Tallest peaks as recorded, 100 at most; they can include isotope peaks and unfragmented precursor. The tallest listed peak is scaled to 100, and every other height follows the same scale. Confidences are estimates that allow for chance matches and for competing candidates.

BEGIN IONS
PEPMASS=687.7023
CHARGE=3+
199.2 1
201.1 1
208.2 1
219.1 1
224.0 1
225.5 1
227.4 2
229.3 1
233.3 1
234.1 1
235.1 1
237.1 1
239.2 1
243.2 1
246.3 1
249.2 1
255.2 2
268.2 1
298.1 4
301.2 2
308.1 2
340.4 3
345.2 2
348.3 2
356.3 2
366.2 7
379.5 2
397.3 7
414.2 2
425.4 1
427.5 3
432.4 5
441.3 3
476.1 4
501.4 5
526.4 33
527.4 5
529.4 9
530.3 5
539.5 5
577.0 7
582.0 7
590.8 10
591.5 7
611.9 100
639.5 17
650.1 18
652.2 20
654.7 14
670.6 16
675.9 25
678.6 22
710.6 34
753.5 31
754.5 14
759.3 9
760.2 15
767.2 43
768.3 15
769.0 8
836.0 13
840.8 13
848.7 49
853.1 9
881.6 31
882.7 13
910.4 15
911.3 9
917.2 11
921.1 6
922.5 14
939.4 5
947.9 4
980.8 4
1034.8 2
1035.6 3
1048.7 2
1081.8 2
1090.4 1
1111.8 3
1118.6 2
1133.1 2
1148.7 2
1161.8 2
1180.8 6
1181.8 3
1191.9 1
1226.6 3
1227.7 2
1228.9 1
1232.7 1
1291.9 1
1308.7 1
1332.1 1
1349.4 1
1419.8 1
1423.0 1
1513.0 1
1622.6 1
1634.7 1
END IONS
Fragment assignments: y2 +LR[Label:13C(6)15N(4)] = 298.1; y3 +V = 397.3; y4 +E = 526.4; y5 +I = 639.5; y6 +N = 753.5; y7 +Q = 881.6; y7^2+ = 441.3; y8 +V = 980.8; y9 +M = 1111.8; y10 +D = 1226.6; y12^2+ +GK[Label:13C(6)15N(2)] = 710.6; y13^2+ +L = 767.2; y14^2+ +Y = 848.7; y15^2+ +H = 917.2; y15^3+ = 611.9; y16^3+ +D = 650.1; b3 +IDH = 366.2; b4 +Y = 529.4; b8^2+ = 476.1; b9 +M = 1081.8; b10 +V = 1180.8; b10^2+ = 590.8; b11^2+ +Q = 654.7; b16^2+ = 939.4; b3-18 = 348.3; b10-18^2+ = 582.0; b13-18^2+ = 759.3; a4 = 501.4; y4 isotope = 527.4; y6 isotope = 754.5; b10 isotope = 1181.8; y10 isotope = 1227.7
Likeliest peptide: IDHYLGK[Label:13C(6)15N(2)]DMVQNIEVLR[Label:13C(6)15N(4)] [high]
Modified residues: a heavy SILAC label on K7 and a heavy SILAC label on R17
Calculated mass: 2060.0844 Da
Precursor mass error: +0.3 ppm
Taxon: Staphylococcus aureus
Measured neutral mass: 2060.085 Da

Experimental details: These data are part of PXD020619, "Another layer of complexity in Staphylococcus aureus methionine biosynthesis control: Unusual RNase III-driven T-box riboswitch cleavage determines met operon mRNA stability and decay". Source species: Staphylococcus aureus subsp. aureus str. Newman. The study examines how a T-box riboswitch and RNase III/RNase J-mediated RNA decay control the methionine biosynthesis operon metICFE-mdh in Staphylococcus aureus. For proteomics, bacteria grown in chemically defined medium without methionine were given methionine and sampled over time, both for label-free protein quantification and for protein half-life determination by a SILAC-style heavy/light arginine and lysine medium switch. The sample: strain: Newman; material: cells; medium: chemically defined medium without methionine; treatment: methionine addition after methionine deprivation; dose: 10 mM methionine. Proteins were digested with trypsin. Low-resolution MS/MS; allow 0.5 m/z on fragment masses.